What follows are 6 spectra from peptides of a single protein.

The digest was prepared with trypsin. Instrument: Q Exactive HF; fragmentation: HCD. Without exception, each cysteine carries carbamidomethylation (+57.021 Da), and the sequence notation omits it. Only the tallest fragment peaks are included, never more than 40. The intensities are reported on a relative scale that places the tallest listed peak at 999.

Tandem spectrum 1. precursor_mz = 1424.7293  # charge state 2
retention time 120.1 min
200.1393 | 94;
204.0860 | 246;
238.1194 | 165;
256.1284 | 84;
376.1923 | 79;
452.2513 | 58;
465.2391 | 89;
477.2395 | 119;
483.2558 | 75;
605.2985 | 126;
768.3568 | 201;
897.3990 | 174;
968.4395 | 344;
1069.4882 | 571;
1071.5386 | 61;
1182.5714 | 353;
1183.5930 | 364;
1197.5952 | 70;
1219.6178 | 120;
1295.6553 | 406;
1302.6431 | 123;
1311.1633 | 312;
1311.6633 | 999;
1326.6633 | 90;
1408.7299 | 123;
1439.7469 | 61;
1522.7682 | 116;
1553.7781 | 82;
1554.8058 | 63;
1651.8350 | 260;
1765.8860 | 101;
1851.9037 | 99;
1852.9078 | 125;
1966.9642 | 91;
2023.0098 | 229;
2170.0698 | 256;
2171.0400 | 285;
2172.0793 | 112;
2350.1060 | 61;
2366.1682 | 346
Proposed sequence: NLPSAPVFGNSIENILLTAEYQTSNR
Confidence: 99%
Assignments: 1069.4882: y9; 1295.6553: y11; 1183.5930: y21++; 1182.5714: y10; 2366.1682: y21; 968.4395: y8; 1311.1633: y24++; 1651.8350: y14; 2170.0698: y19; 2023.0098: y18; 768.3568: y6; 897.3990: y7; 238.1194: int. PSA-H2O; 605.2985: y5; 1408.7299: y12; 1302.6431: y24-NH3++; 477.2395: y4; 1522.7682: y13; 200.1393: a2; 1326.6633: b13; 465.2391: b5-H2O; 256.1284: int. PSA; 1553.7781: b15; 376.1923: y3; 483.2558: b5; 452.2513: int. PSAPV

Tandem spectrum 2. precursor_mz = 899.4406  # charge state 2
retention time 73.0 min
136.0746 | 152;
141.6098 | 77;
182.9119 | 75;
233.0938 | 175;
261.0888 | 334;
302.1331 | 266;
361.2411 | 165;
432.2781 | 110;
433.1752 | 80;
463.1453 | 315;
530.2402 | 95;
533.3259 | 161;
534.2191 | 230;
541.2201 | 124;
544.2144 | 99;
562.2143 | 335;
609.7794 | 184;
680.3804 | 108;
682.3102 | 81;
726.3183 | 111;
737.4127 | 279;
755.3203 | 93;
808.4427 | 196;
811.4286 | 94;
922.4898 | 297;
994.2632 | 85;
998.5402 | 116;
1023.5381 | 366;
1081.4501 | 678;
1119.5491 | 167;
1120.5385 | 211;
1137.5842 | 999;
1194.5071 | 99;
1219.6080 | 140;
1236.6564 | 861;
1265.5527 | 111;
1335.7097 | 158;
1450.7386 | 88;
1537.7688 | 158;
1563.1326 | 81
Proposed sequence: MESDVVNTNAGFTATLK
Confidence: 99%
Assignments: 1137.5842: y11; 1236.6564: y12; 1023.5381: y10; 562.2143: b5; 261.0888: b2; 463.1453: b4; 922.4898: y9; 737.4127: y7; 302.1331: int. SDV; 534.2191: a5; 1120.5385: y11-NH3; 808.4427: y8; 233.0938: a2; 361.2411: y3; 533.3259: y5; 1335.7097: y13; 1537.7688: y15; 1219.6080: y12-NH3; 1265.5527: b12; 432.2781: y4; 1450.7386: y14

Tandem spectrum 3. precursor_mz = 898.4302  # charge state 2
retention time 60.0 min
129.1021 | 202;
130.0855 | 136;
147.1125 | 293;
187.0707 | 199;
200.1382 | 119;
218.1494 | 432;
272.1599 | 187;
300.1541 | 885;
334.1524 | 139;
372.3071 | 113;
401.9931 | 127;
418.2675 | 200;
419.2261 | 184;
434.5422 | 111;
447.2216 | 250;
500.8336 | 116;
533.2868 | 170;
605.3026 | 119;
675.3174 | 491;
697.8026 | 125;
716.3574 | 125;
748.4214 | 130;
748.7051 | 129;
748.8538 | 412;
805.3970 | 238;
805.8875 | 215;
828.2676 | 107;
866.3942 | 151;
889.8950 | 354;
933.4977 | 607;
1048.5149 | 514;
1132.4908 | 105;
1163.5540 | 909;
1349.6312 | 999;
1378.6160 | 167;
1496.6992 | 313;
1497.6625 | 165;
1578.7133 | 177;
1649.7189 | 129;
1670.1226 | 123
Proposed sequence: GELFWDDGQSKDTVAK
Confidence: 99%
Assignments: 1349.6312: y12; 1163.5540: y11; 300.1541: b3; 933.4977: y9; 1048.5149: y10; 675.3174: y12++; 218.1494: y2; 748.8538: y13++; 1496.6992: y13; 147.1125: y1; 447.2216: b4; 805.3970: y14++; 129.1021: y1-H2O; 418.2675: y4; 187.0707: b2; 272.1599: a3; 419.2261: a4; 1578.7133: b14; 533.2868: y5; 334.1524: int. FW; 130.0855: y1-NH3; 748.4214: y7; 1649.7189: b15; 200.1382: y2-H2O

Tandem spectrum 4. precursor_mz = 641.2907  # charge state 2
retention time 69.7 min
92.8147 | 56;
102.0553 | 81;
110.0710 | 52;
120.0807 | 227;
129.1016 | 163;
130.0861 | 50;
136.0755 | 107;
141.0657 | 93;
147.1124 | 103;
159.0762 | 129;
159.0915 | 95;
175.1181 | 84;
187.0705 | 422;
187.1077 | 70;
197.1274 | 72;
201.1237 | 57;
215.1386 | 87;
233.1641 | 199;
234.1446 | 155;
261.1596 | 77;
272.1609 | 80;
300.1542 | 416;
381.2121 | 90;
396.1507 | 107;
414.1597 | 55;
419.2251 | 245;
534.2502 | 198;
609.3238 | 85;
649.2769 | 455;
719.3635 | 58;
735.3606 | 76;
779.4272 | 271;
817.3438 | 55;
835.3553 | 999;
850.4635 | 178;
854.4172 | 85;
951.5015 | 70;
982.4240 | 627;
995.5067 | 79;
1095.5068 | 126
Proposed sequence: GELFWDDGQSK
Confidence: 99%
Assignments: 835.3553: y7; 982.4240: y8; 649.2769: y6; 187.0705: b2; 300.1542: b3; 419.2251: y4; 120.0807: imm F; 233.1641: int. LF-CO; 534.2502: y5; 129.1016: y1-H2O; 234.1446: y2; 159.0762: a2; 1095.5068: y9; 147.1124: y1; 159.0915: imm W; 102.0553: imm E; 272.1609: a3; 261.1596: int. LF; 817.3438: y7-H2O; 130.0861: y1-NH3

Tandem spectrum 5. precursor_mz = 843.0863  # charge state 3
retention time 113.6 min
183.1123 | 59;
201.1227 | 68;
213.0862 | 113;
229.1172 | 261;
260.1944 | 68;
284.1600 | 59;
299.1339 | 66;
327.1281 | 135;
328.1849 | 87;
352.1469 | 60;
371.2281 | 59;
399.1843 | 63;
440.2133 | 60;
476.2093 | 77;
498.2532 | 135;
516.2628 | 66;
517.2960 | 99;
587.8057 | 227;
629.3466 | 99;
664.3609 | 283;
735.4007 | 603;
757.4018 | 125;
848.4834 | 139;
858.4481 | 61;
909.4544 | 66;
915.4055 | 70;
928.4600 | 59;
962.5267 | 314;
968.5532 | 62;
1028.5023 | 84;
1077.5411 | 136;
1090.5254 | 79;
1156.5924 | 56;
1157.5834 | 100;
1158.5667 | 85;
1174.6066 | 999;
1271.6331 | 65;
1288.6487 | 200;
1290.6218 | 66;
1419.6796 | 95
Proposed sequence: LDVSTLQSTYMNPDNLAFQEIK
Confidence: 99%
Assignments: 1174.6066: y10; 735.4007: y6; 962.5267: y8; 664.3609: y5; 229.1172: b2; 587.8057: y10++; 1288.6487: y11; 848.4834: y7; 1077.5411: y9; 498.2532: b5-H2O; 327.1281: int. NPD; 757.4018: b7; 213.0862: int. PD; 1157.5834: y10-NH3; 629.3466: b6; 517.2960: y4; 1419.6796: y12; 328.1849: b3; 1090.5254: b10-H2O; 476.2093: int. AFQE; 201.1227: a2; 260.1944: y2; 516.2628: b5; 352.1469: int. STY; 440.2133: int. PDNL; 371.2281: y3-H2O; 928.4600: b9-NH3; 1156.5924: y10-H2O

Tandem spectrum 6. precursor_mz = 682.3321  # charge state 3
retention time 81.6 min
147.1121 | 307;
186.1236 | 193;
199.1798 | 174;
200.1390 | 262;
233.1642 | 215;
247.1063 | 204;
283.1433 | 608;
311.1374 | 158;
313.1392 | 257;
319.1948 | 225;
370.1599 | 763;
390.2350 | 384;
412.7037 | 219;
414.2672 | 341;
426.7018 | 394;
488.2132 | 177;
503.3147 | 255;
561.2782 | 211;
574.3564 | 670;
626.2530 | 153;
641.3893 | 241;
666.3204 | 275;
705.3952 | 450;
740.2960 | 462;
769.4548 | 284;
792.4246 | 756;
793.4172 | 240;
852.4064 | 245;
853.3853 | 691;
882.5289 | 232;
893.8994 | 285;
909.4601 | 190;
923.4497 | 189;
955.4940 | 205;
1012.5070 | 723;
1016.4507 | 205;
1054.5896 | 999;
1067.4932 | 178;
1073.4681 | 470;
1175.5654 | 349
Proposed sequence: QYDVHNLYGYSMAIATAK
Confidence: 99%
Assignments: 370.1599: b6-H2O++; 792.4246: y8; 1012.5070: y10; 853.3853: b7-NH3; 574.3564: y6; 1073.4681: b9-NH3; 740.2960: b6-NH3; 705.3952: y7; 426.7018: b7-H2O++; 390.2350: y4; 1175.5654: y11; 147.1121: y1; 200.1390: y2-H2O; 313.1392: b5-H2O++; 503.3147: y5; 852.4064: b7-H2O; 319.1948: y3; 1016.4507: b8-NH3; 955.4940: y9; 488.2132: b4-H2O; 626.2530: b5-NH3

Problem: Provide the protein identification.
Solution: Sucrase-isomaltase, intestinal (Mgam, A0A571BF69, Mus musculus).